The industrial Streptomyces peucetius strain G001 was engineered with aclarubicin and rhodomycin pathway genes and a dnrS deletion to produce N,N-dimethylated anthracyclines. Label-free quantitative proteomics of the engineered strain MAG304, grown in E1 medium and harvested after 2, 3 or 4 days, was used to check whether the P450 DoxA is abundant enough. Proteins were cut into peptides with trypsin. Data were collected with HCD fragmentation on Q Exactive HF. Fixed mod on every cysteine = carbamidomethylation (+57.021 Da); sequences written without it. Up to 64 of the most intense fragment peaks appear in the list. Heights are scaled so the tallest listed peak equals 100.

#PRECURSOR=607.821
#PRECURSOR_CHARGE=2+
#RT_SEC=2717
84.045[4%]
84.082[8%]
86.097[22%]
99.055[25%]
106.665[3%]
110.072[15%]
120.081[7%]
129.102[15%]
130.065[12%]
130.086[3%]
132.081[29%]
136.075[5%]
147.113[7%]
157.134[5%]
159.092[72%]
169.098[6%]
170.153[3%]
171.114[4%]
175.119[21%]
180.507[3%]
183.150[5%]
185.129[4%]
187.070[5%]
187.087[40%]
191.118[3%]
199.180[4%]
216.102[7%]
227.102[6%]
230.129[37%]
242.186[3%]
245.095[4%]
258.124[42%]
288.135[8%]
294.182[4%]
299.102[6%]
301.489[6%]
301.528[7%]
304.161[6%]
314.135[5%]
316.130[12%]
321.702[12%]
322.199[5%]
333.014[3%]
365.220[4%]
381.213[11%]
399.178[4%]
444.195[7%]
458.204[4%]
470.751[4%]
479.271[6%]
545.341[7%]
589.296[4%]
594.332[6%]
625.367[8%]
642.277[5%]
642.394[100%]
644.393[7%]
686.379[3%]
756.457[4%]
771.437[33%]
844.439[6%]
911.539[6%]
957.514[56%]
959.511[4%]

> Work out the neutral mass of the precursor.
Evaluating 2 × (m/z − 1.00728) gives 1213.627 Da.

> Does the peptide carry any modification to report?
The answer is no.

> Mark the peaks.
175.119 y1; 304.161 y2; 545.341 y4; 642.394 y5; 321.702 y5++; 771.437 y6; 957.514 y7; 258.124 b2; 625.367 y5-NH3; 470.751 y7-NH3++; 230.129 a2; 227.102 int. EP; 242.186 int. LK; 288.135 int. WE-CO; 316.130 int. WE; 84.045 immonium E-H2O; 84.082 immonium K-NH3; 86.097 immonium L/I; 159.092 immonium W

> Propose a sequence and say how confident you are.
AWWEPLKER 99%

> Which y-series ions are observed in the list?
y1, y2, y4, y5, y6 and y7.

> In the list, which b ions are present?
b2.